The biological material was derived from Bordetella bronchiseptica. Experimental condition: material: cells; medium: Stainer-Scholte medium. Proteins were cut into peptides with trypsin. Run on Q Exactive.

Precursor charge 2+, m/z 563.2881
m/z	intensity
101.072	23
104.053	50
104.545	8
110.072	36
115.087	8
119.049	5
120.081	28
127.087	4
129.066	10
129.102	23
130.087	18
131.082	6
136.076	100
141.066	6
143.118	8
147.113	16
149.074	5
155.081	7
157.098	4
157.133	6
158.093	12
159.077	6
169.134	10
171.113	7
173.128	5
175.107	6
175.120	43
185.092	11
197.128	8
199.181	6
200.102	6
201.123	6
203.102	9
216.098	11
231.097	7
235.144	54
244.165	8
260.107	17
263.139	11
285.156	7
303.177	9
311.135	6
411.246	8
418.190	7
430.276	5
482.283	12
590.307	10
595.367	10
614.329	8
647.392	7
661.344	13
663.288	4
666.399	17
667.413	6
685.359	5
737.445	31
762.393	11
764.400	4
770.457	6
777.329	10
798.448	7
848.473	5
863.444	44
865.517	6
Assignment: YVTTAC[Carbamidomethyl]ALAR
Assignment confidence: 0.99
Elemental formula: C48H80N14O15S | Share of listed intensity explained: 35% | Bond coverage: 6 of 9 | Protein: D-threonate 4-phosphate dehydrogenase (pdxA2, A0A0H3LQK8) | Protein's organism: Bordetella bronchiseptica | Order not fixed by the main ion series: Y1-V2, A7-A9
Annotation:
101.072	23	none
104.053	50	none
104.545	8	none
110.072	36	none
115.087	8	none
119.049	5	none
120.081	28	none
127.087	4	none
129.066	10	none
129.102	23	none
130.087	18	none
131.082	6	none
136.076	100	imm. Y
141.066	6	none
143.118	8	none
147.113	16	none
149.074	5	none
155.081	7	none
157.098	4	none
157.133	6	none
158.093	12	y1-NH3
159.077	6	none
169.134	10	none
171.113	7	none
173.128	5	none
175.107	6	none
175.120	43	y1
185.092	11	none
197.128	8	none
199.181	6	none
200.102	6	none
201.123	6	none
203.102	9	none
216.098	11	none
231.097	7	none
235.144	54	a2
244.165	8	none
260.107	17	none
263.139	11	b2
285.156	7	none
303.177	9	none
311.135	6	none
411.246	8	none
418.190	7	none
430.276	5	y4
482.283	12	none
590.307	10	y5
595.367	10	none
614.329	8	none
647.392	7	none
661.344	13	y6
663.288	4	none
666.399	17	none
667.413	6	none
685.359	5	none
737.445	31	none
762.393	11	y7
764.400	4	none
770.457	6	none
777.329	10	none
798.448	7	none
848.473	5	none
863.444	44	y8
865.517	6	none
Further peaks fit a co-eluting peptide: GAMQAALAHVR, charge 2, m/z 562.80; its peaks: b2 129.066, b3 260.107, y3 411.246, y4 482.283, y5 595.367, y6 666.399, y7 737.445